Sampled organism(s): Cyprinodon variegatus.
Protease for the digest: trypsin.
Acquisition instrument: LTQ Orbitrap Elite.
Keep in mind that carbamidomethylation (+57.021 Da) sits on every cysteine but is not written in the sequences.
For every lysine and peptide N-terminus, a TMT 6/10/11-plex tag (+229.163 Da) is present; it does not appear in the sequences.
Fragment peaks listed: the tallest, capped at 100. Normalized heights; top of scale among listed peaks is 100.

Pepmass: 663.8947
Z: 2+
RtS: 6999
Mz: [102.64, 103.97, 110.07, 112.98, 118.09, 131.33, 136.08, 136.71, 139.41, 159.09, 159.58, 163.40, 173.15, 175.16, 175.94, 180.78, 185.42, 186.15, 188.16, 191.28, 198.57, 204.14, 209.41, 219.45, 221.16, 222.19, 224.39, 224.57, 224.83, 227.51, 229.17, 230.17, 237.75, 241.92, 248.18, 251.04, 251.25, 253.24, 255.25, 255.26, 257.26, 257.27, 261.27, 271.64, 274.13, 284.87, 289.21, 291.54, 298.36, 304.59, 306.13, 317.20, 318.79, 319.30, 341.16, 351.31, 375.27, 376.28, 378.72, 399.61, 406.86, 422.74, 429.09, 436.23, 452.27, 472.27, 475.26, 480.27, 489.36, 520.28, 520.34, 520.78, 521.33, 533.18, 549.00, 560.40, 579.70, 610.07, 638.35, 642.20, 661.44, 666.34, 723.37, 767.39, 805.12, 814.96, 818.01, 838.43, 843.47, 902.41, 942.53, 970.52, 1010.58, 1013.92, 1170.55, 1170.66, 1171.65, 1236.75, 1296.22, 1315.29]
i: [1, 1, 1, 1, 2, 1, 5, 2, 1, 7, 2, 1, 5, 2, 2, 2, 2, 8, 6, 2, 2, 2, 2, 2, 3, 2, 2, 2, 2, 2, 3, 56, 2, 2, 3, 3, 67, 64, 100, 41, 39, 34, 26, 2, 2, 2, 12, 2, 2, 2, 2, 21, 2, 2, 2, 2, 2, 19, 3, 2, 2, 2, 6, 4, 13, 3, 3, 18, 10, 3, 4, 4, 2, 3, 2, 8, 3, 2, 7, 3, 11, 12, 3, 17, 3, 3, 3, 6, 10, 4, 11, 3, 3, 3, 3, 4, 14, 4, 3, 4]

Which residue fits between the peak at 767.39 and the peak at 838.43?
The separation is 71.04, consistent with alanine (A) at residue mass 71.04.

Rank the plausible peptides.
SYWTALK
Estimated probability: 0.98

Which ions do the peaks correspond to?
{"intact tag": 230.17, "b1": 317.20, "y1": 376.28, "b2": 480.27, "b4": 767.39, "a2": 452.27, "a1": 289.21, "b3": 666.34, "y4": 661.44, "y2": 489.36, "y3": 560.40, "imm(W)": 159.09, "a3": 638.35, "b5": 838.43, "imm(Y)": 136.08, "y6": 1010.58}

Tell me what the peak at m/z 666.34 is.
Peak at m/z 666.34, assigned b3: the first 3 residues (SYW), charge 1+.